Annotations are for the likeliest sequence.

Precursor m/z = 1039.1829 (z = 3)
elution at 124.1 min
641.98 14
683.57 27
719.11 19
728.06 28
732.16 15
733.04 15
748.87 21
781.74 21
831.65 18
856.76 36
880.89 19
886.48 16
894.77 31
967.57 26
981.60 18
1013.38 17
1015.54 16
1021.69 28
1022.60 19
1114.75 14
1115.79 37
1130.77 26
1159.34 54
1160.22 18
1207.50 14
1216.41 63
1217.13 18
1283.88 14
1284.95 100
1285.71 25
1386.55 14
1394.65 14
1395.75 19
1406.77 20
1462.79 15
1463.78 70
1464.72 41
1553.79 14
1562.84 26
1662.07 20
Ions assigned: 967.57 [y8] | 1130.77 [y9 +Y] | 1406.77 [y11 +FE] | 1463.78 [y12 +G] | 1562.84 [y13 +V] | 831.65 [y14^2 +V] | 1115.79 [y20^2] | 1159.34 [y21^2 +S] | 1216.41 [y22^2 +N] | 1284.95 [y23^2 +H] | 856.76 [y23^3] | 894.77 [y24^3 +I] | 1015.54 [y27^3 +TFD] | 886.48 [b8] | 728.06 [b14^2] | 1553.79 [b15 +V] | 719.11 [b14-H2O^2] | 1464.72 [y12+i]
Sequence: ATFDIHNSPLSEAAVVGFEYGYNVENK(+8)K(+8) (90%)
Calculated monoisotopic mass: 3114.5269 Da
Precursor error: -0.0 ppm
Matched intensity: 62%
Bonds covered: 12 of 27
Organism: Staphylococcus aureus
Residues the ladder does not order: T2-D4, P9-A14, F18-E19, G21-K28

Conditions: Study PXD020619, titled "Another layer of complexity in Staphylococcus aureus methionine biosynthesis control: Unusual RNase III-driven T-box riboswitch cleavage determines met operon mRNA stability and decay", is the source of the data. Species sampled: Staphylococcus aureus subsp. aureus str. Newman. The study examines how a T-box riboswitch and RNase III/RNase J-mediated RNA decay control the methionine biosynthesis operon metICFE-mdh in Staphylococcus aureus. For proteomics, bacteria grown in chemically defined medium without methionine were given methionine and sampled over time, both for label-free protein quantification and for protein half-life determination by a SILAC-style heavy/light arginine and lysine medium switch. The peptides come from proteins digested with trypsin. Spectra were acquired by CID fragmentation. Expect fragment mass errors of up to 0.5 m/z.